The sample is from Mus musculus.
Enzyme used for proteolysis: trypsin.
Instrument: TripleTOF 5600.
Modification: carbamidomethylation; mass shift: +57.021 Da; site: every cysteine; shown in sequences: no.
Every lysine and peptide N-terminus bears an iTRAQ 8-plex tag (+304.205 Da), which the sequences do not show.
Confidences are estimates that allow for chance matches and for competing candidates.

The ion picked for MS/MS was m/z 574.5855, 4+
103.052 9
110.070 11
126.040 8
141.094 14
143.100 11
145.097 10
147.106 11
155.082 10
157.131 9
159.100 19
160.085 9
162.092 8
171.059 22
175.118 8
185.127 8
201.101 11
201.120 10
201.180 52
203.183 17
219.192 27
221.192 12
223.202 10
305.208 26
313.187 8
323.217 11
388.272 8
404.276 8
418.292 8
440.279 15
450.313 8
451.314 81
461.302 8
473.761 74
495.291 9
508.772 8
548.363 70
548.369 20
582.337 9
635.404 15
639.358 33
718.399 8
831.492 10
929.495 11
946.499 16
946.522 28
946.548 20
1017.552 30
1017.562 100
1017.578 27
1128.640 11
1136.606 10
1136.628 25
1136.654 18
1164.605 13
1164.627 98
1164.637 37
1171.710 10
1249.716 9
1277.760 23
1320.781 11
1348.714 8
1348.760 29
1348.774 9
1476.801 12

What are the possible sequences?
#1 RQELDAFLAQALSPK (99%)

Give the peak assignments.
mz,ion
313.187,int LAQ
451.314,y1
473.761,b5^2+
548.369,y2
635.404,y3
639.358,b8^2+
831.492,b4
929.495,b5-17
946.522,b5
1017.562,b6
1136.628,a7
1164.627,b7
1348.760,b9
1476.801,b10

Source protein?
Constitutive coactivator of PPAR-gamma-like protein 1 (FAM120A, Q6A0A9), residues 731 to 745.

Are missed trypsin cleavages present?
The sequence shows 1: after R1.

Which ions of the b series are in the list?
b4, b5, b6, b7, b8, b9 and b10.

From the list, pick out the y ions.
y1, y2 and y3.